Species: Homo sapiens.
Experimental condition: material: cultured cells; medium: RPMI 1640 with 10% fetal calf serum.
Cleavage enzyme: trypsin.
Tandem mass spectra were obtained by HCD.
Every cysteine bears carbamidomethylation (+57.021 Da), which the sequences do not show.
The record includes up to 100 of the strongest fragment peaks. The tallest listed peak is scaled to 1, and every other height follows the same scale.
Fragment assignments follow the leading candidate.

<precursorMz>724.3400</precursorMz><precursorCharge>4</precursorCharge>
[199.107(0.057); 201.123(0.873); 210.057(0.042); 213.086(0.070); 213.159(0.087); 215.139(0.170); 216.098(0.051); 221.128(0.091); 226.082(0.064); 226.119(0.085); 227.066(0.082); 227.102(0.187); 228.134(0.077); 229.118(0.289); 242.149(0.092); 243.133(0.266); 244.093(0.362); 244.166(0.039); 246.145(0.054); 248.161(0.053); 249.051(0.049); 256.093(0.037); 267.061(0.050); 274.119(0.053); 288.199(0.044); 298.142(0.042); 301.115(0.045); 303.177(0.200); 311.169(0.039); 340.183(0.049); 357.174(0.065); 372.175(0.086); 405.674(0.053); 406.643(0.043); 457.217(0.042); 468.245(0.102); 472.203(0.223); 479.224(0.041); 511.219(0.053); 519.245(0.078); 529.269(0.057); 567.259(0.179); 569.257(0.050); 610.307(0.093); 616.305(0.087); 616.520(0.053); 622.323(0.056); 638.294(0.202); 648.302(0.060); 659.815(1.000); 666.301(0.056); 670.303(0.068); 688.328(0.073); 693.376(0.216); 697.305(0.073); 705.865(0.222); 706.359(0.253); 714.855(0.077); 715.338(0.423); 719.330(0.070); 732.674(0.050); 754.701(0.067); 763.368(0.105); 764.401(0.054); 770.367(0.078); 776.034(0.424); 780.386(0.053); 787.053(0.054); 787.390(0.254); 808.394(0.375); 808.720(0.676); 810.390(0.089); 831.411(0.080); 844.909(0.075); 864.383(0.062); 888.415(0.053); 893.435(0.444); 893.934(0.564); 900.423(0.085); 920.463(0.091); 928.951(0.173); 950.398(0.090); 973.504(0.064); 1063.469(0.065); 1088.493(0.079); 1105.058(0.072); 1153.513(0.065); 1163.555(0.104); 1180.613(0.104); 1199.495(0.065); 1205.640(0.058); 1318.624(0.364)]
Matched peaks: 659.815 y11++; 201.123 a2+; 893.934 y15++ M+1; 893.435 y15++; 776.034 y20+++; 715.338 y12-NH3++; 808.394 y21+++; 1318.624 y11+; 244.093 internal QD; 229.118 b2+; 243.133 internal EI; 472.203 b4+; 638.294 internal PPPQM[Oxidation]A; 303.177 y2+; 227.102 internal PE; 567.259 internal PPPQM[Oxidation]; 928.951 y16++; 215.139 internal EI-CO; 763.368 b7+; 1163.555 y20++; 468.245 internal PEIQ; 242.149 internal LQ; 616.305 y5+; 226.119 internal PQ; 900.423 y7+; 519.245 y8++; 844.909 y14++; 213.086 internal DP; 357.174 b3+; 648.302 b6-H2O+; 199.107 internal PE-CO; 529.269 y4+; 666.301 b6+; 780.386 y13++; 216.098 internal QD-CO; 569.257 b5+; 340.183 internal PEI
Putative peptide: DLQDPPPQM[Oxidation]APEIQPPSHHFSPEQR
How sure: 0.99
Molecular formula: C126H188N36O41S | Calculated mass: 2893.3453 Da | Protein match: Protein unc-13 homolog D (UNC13D, Q70J99) | Precursor neutral mass: 2893.331 Da